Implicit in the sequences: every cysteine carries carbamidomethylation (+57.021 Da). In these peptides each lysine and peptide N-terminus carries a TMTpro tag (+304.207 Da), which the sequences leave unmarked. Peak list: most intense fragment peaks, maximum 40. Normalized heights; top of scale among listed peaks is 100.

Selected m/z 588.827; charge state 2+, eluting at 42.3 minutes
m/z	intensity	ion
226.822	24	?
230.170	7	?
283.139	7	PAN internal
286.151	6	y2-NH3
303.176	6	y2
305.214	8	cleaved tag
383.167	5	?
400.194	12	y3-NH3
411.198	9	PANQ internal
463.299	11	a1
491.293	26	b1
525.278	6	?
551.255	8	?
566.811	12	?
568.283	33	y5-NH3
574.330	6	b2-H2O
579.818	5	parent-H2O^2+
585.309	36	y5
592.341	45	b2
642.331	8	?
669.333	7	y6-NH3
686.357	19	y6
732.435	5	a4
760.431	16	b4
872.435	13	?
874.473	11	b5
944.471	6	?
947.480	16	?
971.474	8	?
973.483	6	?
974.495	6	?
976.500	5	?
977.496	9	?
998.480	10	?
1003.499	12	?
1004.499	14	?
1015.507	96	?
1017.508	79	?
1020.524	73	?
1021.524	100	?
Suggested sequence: WTPANQR (99%)
Mods: only the fixed ones
Elemental formula: C46[13C]7H82N14[15N]2O14
Monoisotopic mass: 1175.6372 Da
Explained intensity: 34%
Backbone bonds with an ion: 4 of 6
Organism: Bdellovibrio bacteriovorus
Stretches of unproven order: P3-A4, Q6-R7

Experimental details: The sample was sourced from Bdellovibrio bacteriovorus HD100. Experimental condition: strain: HD100 and K-12 MG1655; material: cell pellet; genotype: wild type; medium: Ca/HEPES buffer. Protease for the digest: trypsin. The mass spectrometer was Orbitrap Fusion Lumos.